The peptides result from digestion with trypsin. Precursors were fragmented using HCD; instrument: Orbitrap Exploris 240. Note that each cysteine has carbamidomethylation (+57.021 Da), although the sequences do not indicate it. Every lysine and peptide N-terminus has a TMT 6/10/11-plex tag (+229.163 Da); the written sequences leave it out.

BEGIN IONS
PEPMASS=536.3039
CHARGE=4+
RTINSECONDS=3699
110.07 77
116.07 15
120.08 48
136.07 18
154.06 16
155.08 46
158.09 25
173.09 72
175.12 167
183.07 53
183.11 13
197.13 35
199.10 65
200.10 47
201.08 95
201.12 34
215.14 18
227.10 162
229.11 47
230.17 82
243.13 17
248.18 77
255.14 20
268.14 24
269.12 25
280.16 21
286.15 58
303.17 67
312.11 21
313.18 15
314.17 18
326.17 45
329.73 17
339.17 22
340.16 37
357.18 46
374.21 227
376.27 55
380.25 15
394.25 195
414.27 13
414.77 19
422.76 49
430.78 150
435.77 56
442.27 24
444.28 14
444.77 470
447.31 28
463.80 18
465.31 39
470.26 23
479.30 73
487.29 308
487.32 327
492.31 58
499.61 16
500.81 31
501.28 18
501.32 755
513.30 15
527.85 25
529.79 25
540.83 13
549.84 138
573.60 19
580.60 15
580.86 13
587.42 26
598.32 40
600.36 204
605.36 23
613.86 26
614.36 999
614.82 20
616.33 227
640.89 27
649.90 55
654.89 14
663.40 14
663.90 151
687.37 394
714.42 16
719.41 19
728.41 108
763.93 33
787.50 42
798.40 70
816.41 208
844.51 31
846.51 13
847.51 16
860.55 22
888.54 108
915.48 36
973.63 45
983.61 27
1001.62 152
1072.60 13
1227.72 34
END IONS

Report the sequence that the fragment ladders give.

The neutral mass of the precursor (m/z 536.3039, 4+) is 2141.186 Da.

In the y series, reading runs from the C-terminus and begins at water plus a proton (19.018):
y1 175.12: +156.10 = R
y2 303.17: +128.05 = Q
y3 374.21: +71.04 = A
y4 487.29: +113.08 = L/I
y5 616.33: +129.04 = E
y6 687.37: +71.04 = A
y7 816.41: +129.04 = E
y8 915.48: +99.07 = V
Difference between MH+ and the last y ion: 1226.71 = an unresolved gap

Here is the b series, read from the N-terminus and starting from a proton (1.007):
b1 587.42: +586.41 = K(+229.16) with the terminal +229.16
b3 787.50: +200.08 = tentatively A + E, order unknown
b4 888.54: +101.04 = T
b5 1001.62: +113.08 = L/I
b7 1227.72: +226.10 = tentatively E + P, order unknown

Result: K[gap 200.08]TL[gap 226.10]VEAELAQR, incomplete where a mass is shown. L stands for leucine or isoleucine, which have the same mass.

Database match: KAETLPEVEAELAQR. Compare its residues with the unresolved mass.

200.08 Da is AE, whose residues add up to 200.080.
226.10 Da is PE, whose residues add up to 226.095.
Total: 2141.210 Da calculated, 2141.186 Da from the precursor.

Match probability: 99%
Peak identities:
175.12,y1
303.17,y2
374.21,y3
487.29,y4
616.33,y5
687.37,y6
816.41,y7
915.48,y8
587.42,b1
329.73,b2²⁺
787.50,b3
394.25,b3²⁺
888.54,b4
444.77,b4²⁺
1001.62,b5
501.32,b5²⁺
549.84,b6²⁺
1227.72,b7
614.36,b7²⁺
663.90,b8²⁺
728.41,b9²⁺
763.93,b10²⁺
158.09,y1-NH3
286.15,y2-NH3
357.18,y3-NH3
470.26,y4-NH3
598.32,y5-H2O
798.40,y7-H2O
435.77,b4-H2O²⁺
983.61,b5-H2O
492.31,b5-H2O²⁺
540.83,b6-H2O²⁺
605.36,b7-H2O²⁺
654.89,b8-H2O²⁺
719.41,b9-H2O²⁺
860.55,a4
973.63,a5
173.09,internal AE-CO
183.07,internal AE-H2O
197.13,internal TL-H2O
199.10,internal PE-CO
200.10,internal AQ
201.08,internal AE
201.12,internal EV-CO
215.14,internal TL
227.10,internal PE
229.11,internal EV
243.13,internal EL
313.18,internal LAQ
314.17,internal AEL
326.17,internal PEV
230.17,tag ion